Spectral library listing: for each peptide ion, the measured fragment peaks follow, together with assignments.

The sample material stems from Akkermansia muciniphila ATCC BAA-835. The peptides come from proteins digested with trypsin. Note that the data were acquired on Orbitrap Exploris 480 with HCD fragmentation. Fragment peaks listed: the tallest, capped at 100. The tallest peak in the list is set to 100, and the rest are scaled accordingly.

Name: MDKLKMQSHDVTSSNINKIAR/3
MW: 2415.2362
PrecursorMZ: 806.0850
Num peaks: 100
104.053 10 immonium M
110.071 6 immonium H
129.102 56
175.119 17 y1
201.088 7
226.121 10
244.130 12 DK internal
246.156 8 y2
247.074 5 b2
272.123 6
357.161 5 b3-H2O
359.241 10 y3
362.206 6
375.168 19 b3
458.267 6 y8^2+
460.262 7 a4
463.251 9
470.242 25 b4-H2O
484.756 10
487.336 6 y4
488.255 50 b4
501.792 7 y9^2+
534.291 6
536.279 11
542.268 6
550.274 10 b9^2+
552.312 10 y10^2+
598.787 9 b10-H2O^2+
601.378 31 y5
601.850 10 y11^2+
605.807 5
607.785 63 b10^2+
616.347 9 b5
634.811 6
643.325 21
648.319 8 b11-H2O^2+
648.811 6 b11-NH3^2+
657.320 48 b11^2+
659.360 9 y12^2+
678.338 9
685.845 6
698.839 17 b12-H2O^2+
707.847 19 b12^2+
714.465 11 y6
718.389 7
724.064 56 y19^3+
727.335 6
727.888 16 y13^2+
729.378 6 b6-H2O
742.362 10 b13-H2O^2+
747.392 10 b6
751.374 12 b13^2+
751.865 6
762.405 23 y14-H2O^2+
770.390 8
771.404 21 y14^2+
771.916 14
773.907 6
780.080 6
788.395 21
794.077 7
794.411 13
795.393 6
796.881 16
800.090 53 precursor-H2O^3+
800.414 83 precursor-NH3^3+
801.065 23
826.411 17
826.929 10 y15-NH3^2+
828.515 14 y7
835.434 19 y15^2+
835.947 11
842.910 5
851.909 12 b15^2+
875.453 10 b7
900.957 68 y16^2+
908.451 13 b16^2+
915.537 29 y8
956.499 7 y17-NH3^2+
962.492 5 b8
965.002 100 y17^2+
965.992 17
1002.572 49 y9
1021.542 56 y18^2+
1037.503 12
1038.505 14
1085.610 14 y19^2+
1086.094 10
1099.542 5 b9
1103.616 74 y10
1122.096 5
1138.575 8
1139.564 10
1143.119 11 y20^2+
1202.688 27 y11
1203.712 13
1209.598 5
1210.605 7
1214.591 6
1317.707 24 y12
Posterior probability: 99%

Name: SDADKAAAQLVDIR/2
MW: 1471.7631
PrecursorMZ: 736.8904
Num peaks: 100
101.071 5 immonium Q
104.053 5
110.071 7
120.081 4
129.102 68
130.087 4
136.076 5
141.102 6
147.113 10
153.102 5
169.097 7
175.072 4 a2
175.119 17 y1
201.105 4
201.125 8
203.066 21 b2
226.119 23
240.135 5
244.130 16 DK internal
244.166 7
274.102 9 b3
288.203 100 y2
297.156 8
315.168 6 ADK internal
361.187 20
368.192 7
386.203 8 y3-NH3
389.131 17 b4
389.185 10
403.230 12 y3
457.246 5
460.221 4
471.758 4
499.215 5 b5-H2O
502.304 7 y4
503.270 4
517.227 10 b5
531.259 5
542.828 16 y10^2+
570.251 20 b6-H2O
588.263 32 b6
600.342 7 y11^2+
600.835 5
605.812 4
615.392 10
616.383 4
623.340 9
635.860 12 y12^2+
636.359 13 y12^2+ 13C
659.296 14 b7
662.289 30
664.336 4
666.352 5
671.352 4
679.885 4
693.356 6
699.343 13
709.437 8
720.322 4
727.885 7 precursor-H2O^2+
728.382 15 precursor-NH3^2+
730.335 10 b8
731.351 5
743.440 18 y6
785.423 5
791.370 5
797.458 7 y7-NH3
814.480 43 y7
817.407 5
817.929 4
835.460 4
845.451 5
858.390 5 b9
863.748 5
863.994 7
866.161 4
866.487 5
884.485 8
885.515 76 y8
896.493 4
942.505 44
946.944 8
956.553 84 y9
971.484 5 b10
982.482 7
983.514 4
995.992 4
996.485 7
999.510 11
1032.010 4
1042.543 4
1084.645 9 y10
1099.568 4
1117.554 4
1127.579 6
1162.580 6
1185.579 19 b12
1199.661 6 y11
1200.655 6 y11 13C
1228.625 4
Posterior probability: 99%

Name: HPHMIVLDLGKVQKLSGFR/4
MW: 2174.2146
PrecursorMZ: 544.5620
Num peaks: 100
104.053 6 immonium M
110.071 8 immonium H
115.087 4
129.102 19
136.075 14
143.082 3
175.119 4 y1
185.166 4
186.123 4
197.129 2
199.180 48
201.123 3
204.133 2
207.114 5
211.144 2
217.134 5
227.175 23
233.129 13
235.115 11 b2
245.130 4
249.160 4
252.114 3 b4^2+
256.165 9
260.143 5
261.124 5
294.659 9
298.210 2
308.656 6 b5^2+
316.165 3
344.195 3
348.191 3
354.168 4 b3-H2O
358.209 35
360.197 3
369.250 5
372.180 4 b3
379.206 3 y3
382.191 3 HMI internal
417.208 3
427.228 3
445.242 16
466.239 11 y4
468.320 2
474.720 3
481.261 3 HMIV internal
483.892 13
485.207 3 b4-H2O
497.257 2
503.218 10 b4
521.798 15
531.823 3 y9^2+
558.324 7
560.335 16 y10^2+
567.761 6
568.287 5
578.314 2 PHMIV internal
579.325 11 y5
587.319 19
598.290 3 b5-H2O
603.274 11
616.302 8 b5
616.876 17 y11^2+
617.390 8
622.836 31
623.290 4
672.367 11
674.390 24 y12^2+
676.806 11
695.367 6
695.858 4
696.349 6
697.361 7 b6-H2O
704.207 3
704.369 100
707.419 5 y6
715.380 7 b6
716.348 2
716.823 3
725.334 42
730.930 20 y13^2+
736.371 6
760.911 25
780.467 7 y14^2+
785.451 13
806.875 4
807.362 2
833.407 6
835.480 8 y7
837.008 3 y15^2+
855.397 3
914.494 23
934.545 7 y8
948.441 2
963.497 4
1033.520 2
1042.596 13
1050.524 7
1063.461 3
1119.665 3 y10
1173.623 6
Posterior probability: 99%